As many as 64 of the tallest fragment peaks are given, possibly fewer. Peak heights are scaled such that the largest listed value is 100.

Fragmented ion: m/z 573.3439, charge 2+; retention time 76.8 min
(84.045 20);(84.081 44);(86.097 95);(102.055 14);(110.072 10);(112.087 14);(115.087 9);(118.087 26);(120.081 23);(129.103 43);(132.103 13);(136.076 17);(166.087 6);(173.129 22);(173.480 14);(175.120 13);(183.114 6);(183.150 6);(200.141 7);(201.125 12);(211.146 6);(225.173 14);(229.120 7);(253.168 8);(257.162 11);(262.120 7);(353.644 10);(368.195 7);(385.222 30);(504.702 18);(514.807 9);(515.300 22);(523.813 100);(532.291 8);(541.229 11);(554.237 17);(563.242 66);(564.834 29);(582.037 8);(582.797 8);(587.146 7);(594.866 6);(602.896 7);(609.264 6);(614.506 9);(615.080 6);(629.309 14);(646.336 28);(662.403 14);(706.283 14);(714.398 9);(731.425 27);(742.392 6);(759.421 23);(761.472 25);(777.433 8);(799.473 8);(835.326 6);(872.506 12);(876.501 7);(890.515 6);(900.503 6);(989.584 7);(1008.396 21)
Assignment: RLDFNLIRV [99%]
Modifications: none | Elemental formula: C52H88N16O13 | Monoisotopic mass: 1144.6717 Da | Explained intensity: 37% | Cleavages seen: 8 of 8 | Protein: Bifunctional purine biosynthesis protein ATIC (ATIC, P31939) | Location: 90-98 | Taxon: Homo sapiens | Stretches of unproven order: none
Interpreted peaks: 118.09 [y1], 761.47 [y6], 876.50 [y7], 989.58 [y8], 385.22 [b3], 532.29 [b4], 646.34 [b5], 759.42 [b6], 872.51 [b7], 514.81 [b8²⁺], 257.16 [y2-NH3], 253.17 [b2-NH3], 368.20 [b3-NH3], 629.31 [b5-NH3], 742.39 [b6-NH3], 731.43 [a6], 564.83 [parent-NH3²⁺], 86.10 [immonium L/I], 112.09 [immonium R-NH3], 120.08 [immonium F]

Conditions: The sample comes from Homo sapiens. Sample details: run type: fraction series; strain: SK-N-MC expressing HLA-A*02:01; material: cells; health: Ewing sarcoma; treatment: interferon gamma; dose: 100 IU/mL; time: 24 h; extract: HLA class I peptides (bb7.2 immunoprecipitation); fraction: 1. The analysis was done without digesting the sample with a protease. Fragmentation was carried out by HCD, with Orbitrap Fusion as the instrument.